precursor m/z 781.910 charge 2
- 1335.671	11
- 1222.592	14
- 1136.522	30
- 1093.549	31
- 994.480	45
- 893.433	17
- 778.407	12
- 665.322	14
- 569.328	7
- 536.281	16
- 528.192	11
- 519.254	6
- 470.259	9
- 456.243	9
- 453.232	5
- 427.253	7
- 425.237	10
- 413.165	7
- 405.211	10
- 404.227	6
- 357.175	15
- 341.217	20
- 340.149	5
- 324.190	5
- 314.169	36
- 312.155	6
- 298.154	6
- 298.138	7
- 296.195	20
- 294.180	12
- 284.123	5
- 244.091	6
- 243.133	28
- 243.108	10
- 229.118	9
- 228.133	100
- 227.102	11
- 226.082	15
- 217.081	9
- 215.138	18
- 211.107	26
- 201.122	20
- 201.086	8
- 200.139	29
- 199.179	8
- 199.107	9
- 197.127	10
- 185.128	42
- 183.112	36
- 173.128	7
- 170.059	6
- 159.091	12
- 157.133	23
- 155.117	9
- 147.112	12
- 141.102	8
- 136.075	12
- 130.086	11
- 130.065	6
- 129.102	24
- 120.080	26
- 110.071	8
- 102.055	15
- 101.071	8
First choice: INLEVTDLENQFK
Confidence: firm, 99%
Modifications: none | Formula: C69H111N17O24 | Calculated monoisotopic mass: 1561.7988 Da | Share of listed intensity explained: 68% | Bonds covered: 10 of 12 | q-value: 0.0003 | Protein: BMA-PAT-6 (bma-pat-6, A0A1U7F474) | Protein's organism: Brugia malayi | Neutral mass: 1561.805 Da
Fragment assignments: [(101.071, "Q immonium"), (102.055, "E immonium"), (120.080, "F immonium"), (129.102, "y1-18"), (130.086, "y1-17"), (147.112, "y1"), (173.128, "VT-28 internal"), (183.112, "VT-18 internal"), (200.139, "a2"), (201.122, "VT internal"), (211.107, "b2-17"), (215.138, "LE-28 internal"), (217.081, "TD internal"), (226.082, "EN-18 internal"), (228.133, "b2"), (229.118, "EV internal"), (243.108, "NQ internal"), (243.133, "LE internal"), (244.091, "EN internal"), (294.180, "y2"), (324.190, "b3-17"), (341.217, "b3"), (357.175, "NLE internal"), (404.227, "y3-18"), (405.211, "y3-17"), (453.232, "b4-17"), (456.243, "NLEV internal"), (470.259, "b4"), (519.254, "y4-17"), (536.281, "y4"), (569.328, "b5"), (665.322, "y5"), (778.407, "y6"), (893.433, "y7"), (994.480, "y8"), (1093.549, "y9"), (1222.592, "y10"), (1335.671, "y11")]

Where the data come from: The sample derives from Brugia malayi. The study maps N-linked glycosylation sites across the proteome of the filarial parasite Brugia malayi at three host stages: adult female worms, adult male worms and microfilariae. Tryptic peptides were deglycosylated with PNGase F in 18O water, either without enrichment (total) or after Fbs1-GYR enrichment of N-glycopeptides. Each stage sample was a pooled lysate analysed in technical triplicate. Conditions of this sample: material: microfilariae; time: microfilariae; treatment: PNGase F deglycosylation in 18O water; extract: total tryptic peptides (no enrichment). Cleaved with trypsin. The measurements used Q Exactive as the mass spectrometer and HCD for fragmentation.